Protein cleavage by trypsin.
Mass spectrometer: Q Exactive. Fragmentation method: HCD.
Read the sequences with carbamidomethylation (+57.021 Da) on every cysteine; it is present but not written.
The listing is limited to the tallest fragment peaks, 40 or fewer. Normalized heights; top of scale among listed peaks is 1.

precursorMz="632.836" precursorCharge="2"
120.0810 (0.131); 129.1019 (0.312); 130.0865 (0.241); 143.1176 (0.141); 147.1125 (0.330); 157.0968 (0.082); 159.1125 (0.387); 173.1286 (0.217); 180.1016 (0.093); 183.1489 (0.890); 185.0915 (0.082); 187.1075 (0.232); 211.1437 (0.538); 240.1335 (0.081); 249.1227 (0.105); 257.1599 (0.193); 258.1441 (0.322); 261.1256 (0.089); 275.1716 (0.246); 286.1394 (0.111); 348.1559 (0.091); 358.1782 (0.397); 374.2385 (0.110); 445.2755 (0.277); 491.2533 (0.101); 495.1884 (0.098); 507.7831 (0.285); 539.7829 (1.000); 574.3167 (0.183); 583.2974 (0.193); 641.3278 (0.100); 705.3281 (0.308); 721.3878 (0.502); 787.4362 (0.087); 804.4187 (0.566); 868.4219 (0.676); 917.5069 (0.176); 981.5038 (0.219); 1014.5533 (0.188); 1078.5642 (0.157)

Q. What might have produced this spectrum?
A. VSPLM(+15.99)FEAVQK (confident)

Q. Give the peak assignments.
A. 539.78: y9++, 183.15: internal PL-CO, 868.42: y7+, 804.42: y7-CH4SO+, 211.14: internal PL, 721.39: y6+, 358.18: internal PLM(+15.99), 159.11: a2+, 147.11: y1+, 258.14: y2-NH3+, 129.10: y1-H2O+, 705.33: internal PLM(+15.99)FEA, 507.78: y9-CH4SO++, 445.28: y4+, 275.17: y2+, 130.09: y1-NH3+, 187.11: b2+, 981.50: y8+, 583.30: y10++, 257.16: y2-H2O+, 1014.55: y9-CH4SO+, 574.32: y5+, 917.51: y8-CH4SO+, 1078.56: y9+, 120.08: F immonium, 374.24: y3+, 491.25: y8++, 495.19: internal M(+15.99)FEA, 348.16: internal FEA, 261.13: internal LM(+15.99), 185.09: internal SP, 157.10: internal SP-CO